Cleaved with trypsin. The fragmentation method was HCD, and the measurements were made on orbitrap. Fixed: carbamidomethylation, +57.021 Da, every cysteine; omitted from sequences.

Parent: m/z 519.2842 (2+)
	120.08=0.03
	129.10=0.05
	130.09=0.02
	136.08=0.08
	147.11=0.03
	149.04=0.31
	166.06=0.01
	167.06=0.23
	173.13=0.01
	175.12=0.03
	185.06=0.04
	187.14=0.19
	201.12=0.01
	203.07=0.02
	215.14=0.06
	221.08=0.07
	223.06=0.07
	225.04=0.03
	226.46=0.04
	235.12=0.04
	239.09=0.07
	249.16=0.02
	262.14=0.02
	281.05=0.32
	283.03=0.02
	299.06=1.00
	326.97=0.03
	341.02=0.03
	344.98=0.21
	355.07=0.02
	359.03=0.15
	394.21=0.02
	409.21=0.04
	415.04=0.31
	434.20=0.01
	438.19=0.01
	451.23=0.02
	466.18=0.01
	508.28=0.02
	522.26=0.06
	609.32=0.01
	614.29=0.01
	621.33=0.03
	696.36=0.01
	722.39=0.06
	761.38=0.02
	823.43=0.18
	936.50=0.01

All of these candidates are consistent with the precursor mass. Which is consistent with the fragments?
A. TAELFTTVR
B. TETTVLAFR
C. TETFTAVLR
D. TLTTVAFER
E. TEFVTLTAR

Answer: D (TLTTVAFER).

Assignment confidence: very high
Peak assignments: imm F = 120.08 | y1+ = 175.12 | a2+ = 187.14 | b2+ = 215.14 | y3-NH3+ = 434.20 | y3+ = 451.23 | y4+ = 522.26 | y5+ = 621.33 | y6+ = 722.39 | y7+ = 823.43 | y8+ = 936.50
Likely also present: DDPHACYSTVFDK, 3+, precursor 518.89. Ions: y1+ = 147.11 | y2+ = 262.14 | y3+ = 409.21 | y4+ = 508.28 | y5+ = 609.32 | y6+ = 696.36